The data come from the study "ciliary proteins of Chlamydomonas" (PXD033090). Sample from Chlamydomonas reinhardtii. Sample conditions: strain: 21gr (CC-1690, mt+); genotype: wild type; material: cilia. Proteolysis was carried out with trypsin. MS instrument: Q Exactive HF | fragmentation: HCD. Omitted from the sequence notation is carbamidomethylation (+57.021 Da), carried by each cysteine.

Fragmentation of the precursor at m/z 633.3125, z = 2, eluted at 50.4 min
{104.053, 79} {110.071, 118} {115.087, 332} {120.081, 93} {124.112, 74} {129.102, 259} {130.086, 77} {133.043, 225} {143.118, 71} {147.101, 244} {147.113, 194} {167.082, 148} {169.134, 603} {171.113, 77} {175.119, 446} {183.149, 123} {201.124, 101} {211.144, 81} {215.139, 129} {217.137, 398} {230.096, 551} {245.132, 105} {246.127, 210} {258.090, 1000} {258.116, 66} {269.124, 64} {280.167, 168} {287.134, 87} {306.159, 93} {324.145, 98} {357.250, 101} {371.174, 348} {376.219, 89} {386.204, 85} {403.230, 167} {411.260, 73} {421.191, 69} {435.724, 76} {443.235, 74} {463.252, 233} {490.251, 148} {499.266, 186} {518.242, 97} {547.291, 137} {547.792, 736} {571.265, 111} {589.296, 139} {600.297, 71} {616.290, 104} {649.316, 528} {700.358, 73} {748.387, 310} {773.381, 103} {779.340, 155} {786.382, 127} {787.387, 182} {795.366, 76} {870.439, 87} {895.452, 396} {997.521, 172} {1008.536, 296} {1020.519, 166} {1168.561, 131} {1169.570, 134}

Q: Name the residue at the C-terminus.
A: Lysine (K).

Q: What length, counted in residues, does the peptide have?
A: It contains 12 residues.

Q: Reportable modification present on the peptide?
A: No.

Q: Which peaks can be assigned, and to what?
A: b(2) = 258.09, a(2) = 230.10, y(7) = 649.32, y(9) = 895.45, b(3) = 371.17, y(8) = 748.39, y(10) = 1008.54, y(1)-H2O = 129.10, y(5) = 463.25, imm(C(cam)) = 133.04, y(1) = 147.11, a(4) = 490.25, y(11) isotope = 1169.57, y(11) = 1168.56, y(2)-NH3 = 201.12, b(4) = 518.24, imm(F) = 120.08, y(4) = 376.22, y(1)-NH3 = 130.09, int CLF = 421.19

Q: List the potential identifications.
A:
1. PCLFVGESGTAK, probability 99%

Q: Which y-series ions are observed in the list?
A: y1, y4, y5, y7, y8, y9, y10 and y11.